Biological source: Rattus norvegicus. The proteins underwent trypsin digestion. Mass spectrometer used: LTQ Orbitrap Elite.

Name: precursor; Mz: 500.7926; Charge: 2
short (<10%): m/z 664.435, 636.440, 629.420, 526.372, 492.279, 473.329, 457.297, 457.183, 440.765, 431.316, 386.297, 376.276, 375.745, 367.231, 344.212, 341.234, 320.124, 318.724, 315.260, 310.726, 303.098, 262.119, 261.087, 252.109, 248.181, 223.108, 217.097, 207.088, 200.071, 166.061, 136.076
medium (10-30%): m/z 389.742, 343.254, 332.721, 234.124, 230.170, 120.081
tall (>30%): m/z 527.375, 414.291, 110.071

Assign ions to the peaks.
y2 +FG = 223.108, b1 +[TMT6plex]-L = 343.254, b2 +A = 414.291, b3 +L = 527.375, b4 +H = 664.435, b4++ = 332.721, b5++ +N = 389.742, y3-NH3 = 320.124, y4-NH3 = 457.183, a1 = 315.260, a2 = 386.297, a4 = 636.440, precursor-NH3++ = 492.279, internal NF-CO = 234.124, internal HN = 252.109, internal NF = 262.119, imm H = 110.071, imm F = 120.081, whole tag = 230.170

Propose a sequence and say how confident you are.
[TMT6plex]-LALHNFG
Confidence: 0.95
Could also be: none in contention